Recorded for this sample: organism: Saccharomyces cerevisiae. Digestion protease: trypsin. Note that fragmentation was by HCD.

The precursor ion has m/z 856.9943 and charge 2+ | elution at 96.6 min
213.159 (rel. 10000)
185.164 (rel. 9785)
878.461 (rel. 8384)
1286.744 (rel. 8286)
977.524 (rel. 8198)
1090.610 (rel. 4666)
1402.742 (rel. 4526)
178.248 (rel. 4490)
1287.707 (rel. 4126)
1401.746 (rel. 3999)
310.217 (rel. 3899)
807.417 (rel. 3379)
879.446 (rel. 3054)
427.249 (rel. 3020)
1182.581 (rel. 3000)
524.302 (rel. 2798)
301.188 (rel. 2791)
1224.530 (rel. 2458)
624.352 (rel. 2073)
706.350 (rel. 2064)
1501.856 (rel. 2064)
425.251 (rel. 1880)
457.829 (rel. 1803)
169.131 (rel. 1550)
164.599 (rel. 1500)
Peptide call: LVVDPVLVATSGSSLAGK - fairly confident
Mods: none
Mass error: +1.2 ppm
Observed mass: 1711.974 Da
Residues whose order the peaks leave open: L1-V2, T10-K18
Annotation:
  807.417 y9
  878.461 y10
  977.524 y11
  1090.610 y12
  1286.744 y14
  1401.746 y15
  213.159 b2
  427.249 b4
  524.302 b5
  185.164 a2
  1402.742 y15 isotope